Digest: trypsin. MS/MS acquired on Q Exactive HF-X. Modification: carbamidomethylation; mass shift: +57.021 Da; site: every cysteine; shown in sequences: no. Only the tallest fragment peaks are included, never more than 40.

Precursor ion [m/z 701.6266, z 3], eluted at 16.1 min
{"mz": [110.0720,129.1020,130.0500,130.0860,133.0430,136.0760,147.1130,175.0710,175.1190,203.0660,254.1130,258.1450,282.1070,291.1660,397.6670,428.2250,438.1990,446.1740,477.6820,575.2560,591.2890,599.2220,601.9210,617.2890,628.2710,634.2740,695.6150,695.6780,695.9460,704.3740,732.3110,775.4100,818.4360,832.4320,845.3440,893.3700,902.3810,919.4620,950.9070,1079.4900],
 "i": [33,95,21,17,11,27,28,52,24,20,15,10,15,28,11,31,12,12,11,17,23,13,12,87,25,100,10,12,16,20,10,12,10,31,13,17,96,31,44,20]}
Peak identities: {"147.11": "y1 +K", "291.17": "y3 +GS", "428.23": "y4 +H", "591.29": "y5 +Y", "704.37": "y6 +L", "775.41": "y7 +A", "832.43": "y8 +G", "919.46": "y9 +S", "1079.49": "y10 +C", "732.31": "y13++ +HSC", "902.38": "y16++ +PQD", "601.92": "y16+++", "950.91": "y17++ +P", "634.27": "y17+++", "203.07": "b2 +DS", "129.10": "y1-H2O", "130.09": "y1-NH3", "845.34": "y15-NH3++", "893.37": "y16-H2O++", "282.11": "b3-H2O", "175.07": "a2", "695.95": "p-NH3+++", "438.20": "int(PPQD)", "575.26": "int(PPQDH)", "110.07": "imm. H", "133.04": "imm. C(cam)", "136.08": "imm. Y"}
Top hit: DSPPQDHSCCSGALYHGSK
ID confidence: 99%
PTMs: only the fixed ones; Elemental formula: C85H127N27O32S2; Calculated mass: 2101.8582 Da; Intensity explained: 76%; Cleavages seen: 12 of 18; Measured neutral mass: 2101.858 Da; Residues whose order the peaks leave open: D1-S2, P4-D6, H7-C9, G17-S18